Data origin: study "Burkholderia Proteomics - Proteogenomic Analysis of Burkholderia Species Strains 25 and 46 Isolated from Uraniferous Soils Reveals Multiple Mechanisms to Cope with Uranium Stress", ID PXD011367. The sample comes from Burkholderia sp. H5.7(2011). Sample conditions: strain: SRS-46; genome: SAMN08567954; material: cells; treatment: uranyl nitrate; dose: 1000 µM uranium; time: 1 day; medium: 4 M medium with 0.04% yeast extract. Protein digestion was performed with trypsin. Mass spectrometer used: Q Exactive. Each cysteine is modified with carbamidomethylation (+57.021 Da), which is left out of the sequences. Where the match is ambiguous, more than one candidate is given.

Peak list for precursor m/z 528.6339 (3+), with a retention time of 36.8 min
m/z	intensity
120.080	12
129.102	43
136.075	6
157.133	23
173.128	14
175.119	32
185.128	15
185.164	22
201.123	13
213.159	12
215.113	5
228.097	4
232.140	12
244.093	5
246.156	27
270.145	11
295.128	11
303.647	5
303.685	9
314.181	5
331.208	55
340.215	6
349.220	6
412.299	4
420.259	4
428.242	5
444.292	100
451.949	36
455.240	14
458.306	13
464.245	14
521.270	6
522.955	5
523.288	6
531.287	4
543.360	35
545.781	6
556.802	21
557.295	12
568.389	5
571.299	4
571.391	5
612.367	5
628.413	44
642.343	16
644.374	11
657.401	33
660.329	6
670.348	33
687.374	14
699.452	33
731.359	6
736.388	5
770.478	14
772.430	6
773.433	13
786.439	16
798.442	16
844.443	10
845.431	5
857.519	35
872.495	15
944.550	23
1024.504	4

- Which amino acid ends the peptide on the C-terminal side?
  Arginine, written R.

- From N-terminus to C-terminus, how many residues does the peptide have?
  Residues: 14.

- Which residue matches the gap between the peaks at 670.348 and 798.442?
  Gap of 128.094 observed, consistent with residue mass 128.095 for lysine (K).

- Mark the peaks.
  175.119: y1 | 232.140: y2 | 331.208: y3 | 444.292: y4 | 543.360: y5 | 657.401: y6 | 786.439: y7 | 451.949: y12^3+ | 670.348: b6 | 798.442: b7 | 464.245: b8^2+ | 521.270: b9^2+ | 215.113: y2-NH3 | 314.181: y3-NH3 | 612.367: y11-NH3^2+ | 455.240: b8-H2O^2+ | 1024.504: b9-NH3 | 522.955: precursor-NH3^3+ | 523.288: precursor-NH3^3+ M+1

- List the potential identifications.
  DDLRGLKENVIVGR (prob. 99%)